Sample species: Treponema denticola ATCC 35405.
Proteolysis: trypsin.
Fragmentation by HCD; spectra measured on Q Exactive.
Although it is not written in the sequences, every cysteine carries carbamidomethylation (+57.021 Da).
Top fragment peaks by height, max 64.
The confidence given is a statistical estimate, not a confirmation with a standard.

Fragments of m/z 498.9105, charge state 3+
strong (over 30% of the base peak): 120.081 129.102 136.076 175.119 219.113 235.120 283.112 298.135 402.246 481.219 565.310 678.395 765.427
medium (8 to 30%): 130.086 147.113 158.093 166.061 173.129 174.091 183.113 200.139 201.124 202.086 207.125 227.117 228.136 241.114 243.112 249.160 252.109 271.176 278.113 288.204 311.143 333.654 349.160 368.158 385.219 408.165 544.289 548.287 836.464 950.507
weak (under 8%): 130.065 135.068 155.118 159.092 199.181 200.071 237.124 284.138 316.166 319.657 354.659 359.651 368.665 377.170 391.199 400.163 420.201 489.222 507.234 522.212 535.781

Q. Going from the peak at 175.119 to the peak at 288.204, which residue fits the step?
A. For a gap of 113.085, the match is leucine or isoleucine (L/I), with residue mass 113.084.

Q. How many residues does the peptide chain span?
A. Number of residues: 12.

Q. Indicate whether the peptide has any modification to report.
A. Yes, as follows: oxidation on M1.

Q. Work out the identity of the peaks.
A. {"y(1) +R": 175.12, "y(2) +I": 288.20, "y(3) +N": 402.25, "y(4) +Y": 565.31, "y(5) +L": 678.40, "y(6) +S": 765.43, "y(7) +A": 836.46, "y(8) +N": 950.51, "y(9) 2+ +H": 544.29, "y(1)-NH3": 158.09, "y(2)-NH3": 271.18, "y(3)-NH3": 385.22, "y(4)-NH3": 548.29, "b(4)-CH4SO": 481.22, "b(7)-H2O 2+": 400.16, "a(2)": 283.11, "int SL-CO": 173.13, "int SL-H2O": 183.11, "int NI-CO": 200.14, "int SL": 201.12, "int PH-CO": 207.13, "int NI": 228.14, "int PH": 235.12, "int HN": 252.11, "int YN": 278.11, "int PHN": 349.16, "int LYN": 391.20, "int PHNA": 420.20, "int PHNAS": 507.23, "imm(Y)": 136.08}

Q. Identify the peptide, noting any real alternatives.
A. M[Oxidation]YPHNASLYNIR, 99%

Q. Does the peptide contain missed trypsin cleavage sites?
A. None present.